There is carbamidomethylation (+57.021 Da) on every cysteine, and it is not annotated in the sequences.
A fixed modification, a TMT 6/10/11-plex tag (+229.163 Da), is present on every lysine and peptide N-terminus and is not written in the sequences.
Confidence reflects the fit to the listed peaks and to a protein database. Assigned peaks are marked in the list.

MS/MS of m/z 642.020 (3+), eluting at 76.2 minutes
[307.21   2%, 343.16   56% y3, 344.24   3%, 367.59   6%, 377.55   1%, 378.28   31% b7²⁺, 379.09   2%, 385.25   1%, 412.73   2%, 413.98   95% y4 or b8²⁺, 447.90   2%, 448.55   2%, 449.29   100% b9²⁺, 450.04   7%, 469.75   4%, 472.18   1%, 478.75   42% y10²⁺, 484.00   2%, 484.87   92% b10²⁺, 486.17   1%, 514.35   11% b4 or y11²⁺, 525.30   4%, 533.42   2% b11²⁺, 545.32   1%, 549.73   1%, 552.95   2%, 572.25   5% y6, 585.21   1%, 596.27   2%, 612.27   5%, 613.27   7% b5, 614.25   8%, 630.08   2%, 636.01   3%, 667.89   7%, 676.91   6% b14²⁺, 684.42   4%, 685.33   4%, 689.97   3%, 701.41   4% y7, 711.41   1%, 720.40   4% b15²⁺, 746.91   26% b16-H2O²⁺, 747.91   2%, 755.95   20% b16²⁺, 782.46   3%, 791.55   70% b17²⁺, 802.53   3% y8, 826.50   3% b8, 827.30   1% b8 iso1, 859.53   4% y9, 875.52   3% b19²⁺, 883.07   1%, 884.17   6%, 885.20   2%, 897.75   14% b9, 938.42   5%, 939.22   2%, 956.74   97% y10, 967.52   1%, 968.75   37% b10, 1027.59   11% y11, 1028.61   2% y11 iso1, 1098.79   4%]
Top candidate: AAAAVAAAAAPGTESAAPAR - 0.99
Modifications: only the fixed ones; Chemical formula: C79[13C]4H139N24[15N]O27; Monoisotopic mass: 1923.0377 Da; Matched intensity: 87%; Observed mass: 1923.038 Da

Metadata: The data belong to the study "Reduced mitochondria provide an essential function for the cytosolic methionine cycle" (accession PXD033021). The sample is from Paratrimastix pyriformis. The sample: material: cells; tmt channels: differential centrifugation subcellular fractions (LOPIT). Proteolysis: trypsin. Fragmentation was carried out by CID, with Orbitrap Fusion as the instrument. Expect fragment mass errors of up to 0.5 m/z.